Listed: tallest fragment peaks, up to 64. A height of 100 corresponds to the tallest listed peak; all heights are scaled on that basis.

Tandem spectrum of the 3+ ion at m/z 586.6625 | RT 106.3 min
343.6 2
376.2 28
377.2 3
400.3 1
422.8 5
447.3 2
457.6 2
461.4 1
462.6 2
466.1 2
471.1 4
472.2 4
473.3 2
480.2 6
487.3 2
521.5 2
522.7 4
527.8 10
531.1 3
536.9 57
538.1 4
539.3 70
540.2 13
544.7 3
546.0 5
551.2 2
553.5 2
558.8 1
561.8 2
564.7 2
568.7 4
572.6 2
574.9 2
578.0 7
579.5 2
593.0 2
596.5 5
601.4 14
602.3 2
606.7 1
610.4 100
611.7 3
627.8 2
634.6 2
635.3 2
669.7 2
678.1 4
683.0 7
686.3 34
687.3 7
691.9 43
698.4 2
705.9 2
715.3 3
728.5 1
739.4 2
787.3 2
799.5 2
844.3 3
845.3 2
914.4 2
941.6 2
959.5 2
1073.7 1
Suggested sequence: EK[TMT6plex]DLEDLFYK[TMT6plex]
Chance of being right: 98%
Also possible: none in contention
Modifications: a TMT 6/10/11-plex tag on K2 and a TMT 6/10/11-plex tag on K10; Calculated monoisotopic mass: 1756.9653 Da; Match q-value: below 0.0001; Protein's organism: Homo sapiens; Neutral mass: 1756.966 Da
Fragment annotation:
* 376.2 = y1
* 377.2 = y1 13C
* 422.8 = b5(2+)
* 480.2 = b6(2+)
* 527.8 = b7-H2O(2+)
* 536.9 = b7(2+)
* 539.3 = y2
* 540.2 = y2 13C
* 601.4 = b8-H2O(2+)
* 610.4 = b8(2+)
* 686.3 = y3
* 687.3 = y3 13C
* 691.9 = b9(2+)
* 715.3 = b4
* 799.5 = y4
* 844.3 = b5
* 959.5 = b6

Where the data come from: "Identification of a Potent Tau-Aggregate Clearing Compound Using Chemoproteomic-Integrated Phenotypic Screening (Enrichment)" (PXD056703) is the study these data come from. Organism(s): Homo sapiens. Conditions of this sample: strain: SH-SY5Y; material: cell lysate; extract: streptavidin enrichment of probe-labelled proteins. The digestion used trypsin. Fragmentation by CID; spectra measured on Orbitrap Fusion Lumos. Fragment m/z values are accurate only to about 0.5.